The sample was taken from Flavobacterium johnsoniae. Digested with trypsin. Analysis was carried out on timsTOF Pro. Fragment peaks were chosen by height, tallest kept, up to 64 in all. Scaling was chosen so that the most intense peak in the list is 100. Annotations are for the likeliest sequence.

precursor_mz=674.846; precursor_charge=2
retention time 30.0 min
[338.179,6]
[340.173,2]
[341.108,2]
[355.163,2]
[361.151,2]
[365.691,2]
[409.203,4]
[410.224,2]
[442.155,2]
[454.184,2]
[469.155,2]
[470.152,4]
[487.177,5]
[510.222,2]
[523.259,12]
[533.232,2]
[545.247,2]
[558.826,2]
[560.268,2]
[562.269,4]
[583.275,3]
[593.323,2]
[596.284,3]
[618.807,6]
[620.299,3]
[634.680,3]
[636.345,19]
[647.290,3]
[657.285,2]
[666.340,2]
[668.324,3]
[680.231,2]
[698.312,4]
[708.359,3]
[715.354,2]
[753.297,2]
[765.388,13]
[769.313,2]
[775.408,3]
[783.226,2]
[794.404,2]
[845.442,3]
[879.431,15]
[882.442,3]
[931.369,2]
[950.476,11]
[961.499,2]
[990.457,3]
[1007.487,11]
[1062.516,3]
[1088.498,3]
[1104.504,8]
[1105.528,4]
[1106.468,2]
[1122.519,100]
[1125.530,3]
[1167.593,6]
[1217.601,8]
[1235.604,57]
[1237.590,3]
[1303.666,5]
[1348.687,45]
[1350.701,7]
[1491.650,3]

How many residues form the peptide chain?
It contains 12 residues.

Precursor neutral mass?
It comes to 1347.677 Da, via (m/z − 1.00728) × 2.

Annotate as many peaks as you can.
{"y10": 1122.519, "y11": 1235.604, "parent": 1348.687, "y5": 636.345, "y7": 879.431, "y6": 765.388, "y4": 523.259, "y9": 1007.487, "y8": 950.476, "y11-H2O": 1217.601, "y10-H2O": 1104.504, "y2": 338.179, "y9-NH3": 990.457, "parent-NH3^2": 666.340}

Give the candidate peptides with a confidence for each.
ILN(+0.98)GANELNAYR - 99%

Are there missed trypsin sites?
Zero.

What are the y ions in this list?
y2, y4, y5, y6, y7, y8, y9, y10 and y11.